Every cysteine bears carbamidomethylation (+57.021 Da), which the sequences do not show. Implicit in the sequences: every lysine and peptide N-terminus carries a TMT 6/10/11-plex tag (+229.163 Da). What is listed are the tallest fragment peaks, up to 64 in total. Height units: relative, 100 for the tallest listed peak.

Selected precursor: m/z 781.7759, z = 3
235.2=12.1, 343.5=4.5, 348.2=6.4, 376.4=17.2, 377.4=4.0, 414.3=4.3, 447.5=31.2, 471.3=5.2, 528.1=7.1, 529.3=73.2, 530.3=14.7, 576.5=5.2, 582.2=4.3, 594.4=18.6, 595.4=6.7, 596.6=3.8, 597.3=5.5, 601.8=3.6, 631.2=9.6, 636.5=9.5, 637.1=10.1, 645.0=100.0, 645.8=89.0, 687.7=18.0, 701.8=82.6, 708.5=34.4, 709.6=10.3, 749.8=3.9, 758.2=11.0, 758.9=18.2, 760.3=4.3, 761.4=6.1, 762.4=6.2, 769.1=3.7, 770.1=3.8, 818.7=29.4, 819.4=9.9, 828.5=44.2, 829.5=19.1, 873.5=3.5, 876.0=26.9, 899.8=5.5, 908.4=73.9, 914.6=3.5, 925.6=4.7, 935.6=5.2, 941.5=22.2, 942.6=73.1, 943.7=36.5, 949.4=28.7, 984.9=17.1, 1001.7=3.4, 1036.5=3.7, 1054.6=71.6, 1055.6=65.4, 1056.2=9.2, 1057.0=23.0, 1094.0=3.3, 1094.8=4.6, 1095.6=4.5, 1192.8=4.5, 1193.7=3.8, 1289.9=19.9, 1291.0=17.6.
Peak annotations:
y1 376.4
y2 447.5
y3 594.4
y4 708.5
y6 942.6
y7 1055.6
y8 1192.8
y11²⁺ 758.9
y14²⁺ 908.4
b2 414.3
b3 529.3
b6 828.5
b7 941.5
b8 1054.6
b8²⁺ 528.1
b10²⁺ 645.0
b13²⁺ 818.7
b15²⁺ 949.4
b16²⁺ 984.9
y5-H2O 761.4
y5-NH3 762.4
y6-NH3 925.6
b8-H2O 1036.5
b11²⁺ or y10²⁺ 701.8
y1+i 377.4
b3+i 530.3
y3+i 595.4
y4+i 709.6
b6+i 829.5
y6+i 943.7
y8+i 1193.7
Candidate: LADPSDILPHLYANFAK (confidence 99%)
Elemental formula: C104[13C]8H173N23[15N]2O29
Theoretical neutral mass: 2342.3040 Da
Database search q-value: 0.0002
From protein: N-acetyl-D-glucosamine kinase (PAPYR_3371, A0ABQ8UPH5)
Protein positions: 211-227
Species: Paratrimastix pyriformis
Neutral mass: 2342.306 Da
Stretches of unproven order: L1-A2, P4-D6, Y12-A13

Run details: The sample is from Paratrimastix pyriformis. Recorded for this sample: material: cells; tmt channels: differential centrifugation subcellular fractions (LOPIT). Digestion: trypsin. The fragmentation method was CID, and the measurements were made on Orbitrap Fusion. The fragment scans are low resolution (about ±0.5 m/z).